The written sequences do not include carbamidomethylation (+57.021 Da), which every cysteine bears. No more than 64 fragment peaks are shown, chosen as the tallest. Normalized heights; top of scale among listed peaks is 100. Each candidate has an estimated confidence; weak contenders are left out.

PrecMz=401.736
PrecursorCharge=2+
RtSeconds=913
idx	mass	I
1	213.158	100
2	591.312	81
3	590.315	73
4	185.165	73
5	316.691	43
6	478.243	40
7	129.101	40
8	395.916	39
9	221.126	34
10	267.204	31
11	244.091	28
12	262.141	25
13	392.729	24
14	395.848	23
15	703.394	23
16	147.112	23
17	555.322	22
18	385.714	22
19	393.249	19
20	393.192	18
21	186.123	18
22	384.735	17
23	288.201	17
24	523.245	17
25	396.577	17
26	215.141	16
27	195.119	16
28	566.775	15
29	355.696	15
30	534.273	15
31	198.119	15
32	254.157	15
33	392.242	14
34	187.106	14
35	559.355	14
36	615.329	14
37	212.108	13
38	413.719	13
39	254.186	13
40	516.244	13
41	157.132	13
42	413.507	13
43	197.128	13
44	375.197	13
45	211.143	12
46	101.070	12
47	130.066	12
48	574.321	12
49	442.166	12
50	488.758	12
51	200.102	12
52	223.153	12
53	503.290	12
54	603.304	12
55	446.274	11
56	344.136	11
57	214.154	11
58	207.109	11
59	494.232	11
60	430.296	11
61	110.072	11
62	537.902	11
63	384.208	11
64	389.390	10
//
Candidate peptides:
  VIAEKDK | 40%
  VLSLQDK | 15%
Precursor neutral mass: 801.457 Da
Explained peaks under the best match: 129.10: y1-H2O+ | 147.11: y1+ | 185.17: a2+ | 213.16: b2+ | 262.14: y2+ | 392.73: precursor-H2O++ | 590.32: y5+ | 703.39: y6+

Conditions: Sample: Homo sapiens. Digestion protease: trypsin. Analysis was carried out on 6550 iFunnel Q-TOF LC/MS.